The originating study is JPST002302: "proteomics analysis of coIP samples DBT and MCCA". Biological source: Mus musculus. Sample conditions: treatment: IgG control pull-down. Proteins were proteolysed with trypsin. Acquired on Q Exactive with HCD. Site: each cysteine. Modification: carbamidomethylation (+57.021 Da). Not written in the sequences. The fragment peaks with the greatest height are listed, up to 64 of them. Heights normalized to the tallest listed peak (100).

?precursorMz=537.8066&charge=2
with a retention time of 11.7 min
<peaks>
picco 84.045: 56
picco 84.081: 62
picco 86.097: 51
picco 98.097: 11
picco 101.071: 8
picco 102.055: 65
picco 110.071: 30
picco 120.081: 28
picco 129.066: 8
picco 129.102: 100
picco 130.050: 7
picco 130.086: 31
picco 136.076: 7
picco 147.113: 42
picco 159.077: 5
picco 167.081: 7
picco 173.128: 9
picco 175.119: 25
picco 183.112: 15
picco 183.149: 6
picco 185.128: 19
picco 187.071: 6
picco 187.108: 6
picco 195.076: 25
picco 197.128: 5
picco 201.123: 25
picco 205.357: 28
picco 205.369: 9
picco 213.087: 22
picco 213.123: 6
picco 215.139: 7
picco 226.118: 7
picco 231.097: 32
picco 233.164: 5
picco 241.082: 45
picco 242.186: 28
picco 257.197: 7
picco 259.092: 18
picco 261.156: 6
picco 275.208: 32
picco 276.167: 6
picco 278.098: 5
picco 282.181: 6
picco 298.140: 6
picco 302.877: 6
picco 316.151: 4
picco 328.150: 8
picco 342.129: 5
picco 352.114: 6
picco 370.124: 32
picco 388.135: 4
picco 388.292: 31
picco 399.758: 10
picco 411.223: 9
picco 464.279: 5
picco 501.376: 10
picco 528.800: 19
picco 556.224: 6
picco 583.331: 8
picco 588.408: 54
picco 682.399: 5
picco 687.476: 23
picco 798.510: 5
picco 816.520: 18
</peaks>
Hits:
  [Acetyl]-SEEVTVIKK, 0.85
Modifications: acetylation on the N-terminus
Elemental formula: C47H83N11O17
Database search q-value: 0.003
Protein: Polypeptide N-acetylgalactosaminyltransferase 5 (Galnt5, Q8C102)
Protein's organism: Mus musculus
Peak assignments: 84.05 imm(E-H2O); 84.08 imm(K-NH3); 86.10 imm(L/I); 102.06 a1; 129.10 y1-H2O; 130.05 b1; 130.09 y1-NH3; 147.11 y1; 173.13 int VT-CO; 183.11 int VT-H2O; 201.12 int VT; 231.10 a2; 241.08 b2-H2O; 242.19 int IK; 257.20 y2-H2O; 259.09 b2; 275.21 y2; 370.12 b3-H2O; 388.14 b3; 388.29 y3; 399.76 y7-H2O^2; 464.28 y8-H2O^2; 528.80 p-H2O^2; 588.41 y5; 687.48 y6; 798.51 y7-H2O; 816.52 y7